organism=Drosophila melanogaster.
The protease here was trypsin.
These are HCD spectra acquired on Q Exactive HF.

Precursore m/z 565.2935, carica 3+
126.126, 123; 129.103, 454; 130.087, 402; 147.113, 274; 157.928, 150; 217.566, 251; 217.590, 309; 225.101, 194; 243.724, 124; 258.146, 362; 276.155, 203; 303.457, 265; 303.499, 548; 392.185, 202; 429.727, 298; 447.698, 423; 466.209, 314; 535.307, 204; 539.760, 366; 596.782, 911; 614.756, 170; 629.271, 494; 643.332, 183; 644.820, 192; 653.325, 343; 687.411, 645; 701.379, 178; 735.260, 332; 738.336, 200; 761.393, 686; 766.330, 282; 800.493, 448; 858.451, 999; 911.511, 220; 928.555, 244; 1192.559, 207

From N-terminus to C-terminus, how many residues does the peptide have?
Peptide length = 14 residues.

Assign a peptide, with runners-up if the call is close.
#1 (ac)-ASHQYHQIANLLEK (99%)

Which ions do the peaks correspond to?
y_1-H2O = 129.103, y_1-NH3 = 130.087, y_1 = 147.113, int SH = 225.101, y_2-H2O = 258.146, y_2 = 276.155, b_7++ = 447.698, b_4 = 466.209, b_9++ = 539.760, b_10++ = 596.782, b_5 = 629.271, b_11-NH3++ = 644.820, b_11++ = 653.325, y_6 = 687.411, a_6 = 738.336, b_6 = 766.330, y_7 = 800.493, y_8 = 928.555, b_10 = 1192.559

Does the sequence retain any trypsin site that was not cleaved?
No, none.

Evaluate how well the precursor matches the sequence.
The deviation from the calculated m/z of 565.2934 is +0.2 ppm.

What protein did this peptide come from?
Cullin-associated NEDD8-dissociated protein 1 (Cand1, Q9VKY2), residues 2 to 15.

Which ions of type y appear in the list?
y1, y2, y6, y7 and y8.